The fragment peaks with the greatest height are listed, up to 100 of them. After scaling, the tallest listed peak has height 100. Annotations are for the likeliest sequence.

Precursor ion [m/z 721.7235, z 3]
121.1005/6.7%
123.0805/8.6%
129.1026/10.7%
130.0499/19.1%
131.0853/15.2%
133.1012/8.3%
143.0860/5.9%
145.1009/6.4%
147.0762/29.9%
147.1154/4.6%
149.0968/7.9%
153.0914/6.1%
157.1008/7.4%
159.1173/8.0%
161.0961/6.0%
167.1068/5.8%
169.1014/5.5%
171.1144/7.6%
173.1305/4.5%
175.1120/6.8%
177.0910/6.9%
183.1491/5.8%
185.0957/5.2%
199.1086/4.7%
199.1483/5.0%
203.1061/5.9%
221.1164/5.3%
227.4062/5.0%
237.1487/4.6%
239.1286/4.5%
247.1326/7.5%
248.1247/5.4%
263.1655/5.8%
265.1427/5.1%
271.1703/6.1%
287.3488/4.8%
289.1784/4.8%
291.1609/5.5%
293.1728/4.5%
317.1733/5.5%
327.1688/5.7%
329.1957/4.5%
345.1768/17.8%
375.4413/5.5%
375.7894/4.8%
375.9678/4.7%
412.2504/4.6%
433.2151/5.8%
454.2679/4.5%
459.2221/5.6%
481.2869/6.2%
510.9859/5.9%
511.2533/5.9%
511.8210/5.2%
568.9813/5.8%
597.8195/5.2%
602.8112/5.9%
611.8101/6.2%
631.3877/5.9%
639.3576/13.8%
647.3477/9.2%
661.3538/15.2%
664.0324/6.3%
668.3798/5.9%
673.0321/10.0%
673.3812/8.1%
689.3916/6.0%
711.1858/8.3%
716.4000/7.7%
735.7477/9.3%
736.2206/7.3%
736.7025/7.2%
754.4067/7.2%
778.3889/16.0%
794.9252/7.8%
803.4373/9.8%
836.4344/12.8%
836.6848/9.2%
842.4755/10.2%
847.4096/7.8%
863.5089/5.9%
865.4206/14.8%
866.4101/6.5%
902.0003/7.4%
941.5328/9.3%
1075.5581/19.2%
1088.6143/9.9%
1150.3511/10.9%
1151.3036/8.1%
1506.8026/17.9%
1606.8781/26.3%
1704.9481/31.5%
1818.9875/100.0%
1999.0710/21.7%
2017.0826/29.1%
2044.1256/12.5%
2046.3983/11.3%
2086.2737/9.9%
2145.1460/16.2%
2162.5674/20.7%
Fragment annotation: 147.0762: y1, 248.1247: y2, 345.1768: y3, 459.2221: y4, 842.4755: y8, 941.5328: y9, 1088.6143: y10, 778.3889: b6, 865.4206: b7, 433.2151: b7^2+, 1075.5581: b9, 611.8101: b10^2+, 661.3538: b11^2+, 1506.8026: b13, 803.4373: b14^2+, 1704.9481: b15, 1818.9875: b16, 2017.0826: b18, 130.0499: y1-NH3, 327.1688: y3-H2O, 639.3576: y6-H2O, 847.4096: b7-H2O, 602.8112: b10-H2O^2+, 794.9252: b14-NH3^2+, 1999.0710: b18-H2O, 171.1144: internal-PT-CO, 199.1086: internal-PT
ID: YDRNTKSPLFVGKVVNPTQ [very strong]
PTMs: none; Precursor error: +0.1 ppm; Explained intensity: 45%; Protein: Alpha-1-antiproteinase (SERPINA1, P34955); Taxon: Bos taurus; Observed mass: 2162.149 Da; Order not fixed by the main ion series: Y1-K6, P8-L9, G12-K13

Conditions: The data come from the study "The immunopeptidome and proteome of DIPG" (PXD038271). The sample is from Homo sapiens. Immunopeptidomics of patient-derived diffuse intrinsic pontine glioma (DIPG) cell lines to find HLA class I-presented peptide targets for immunotherapy. Four HLA-A*02:01-positive cell lines were lysed and HLA complexes captured sequentially, first with the anti-HLA-A2 antibody BB7.2, then with the pan class I antibody W6/32, giving one run per antibody per line. No digest: the peptides were measured without adding a protease.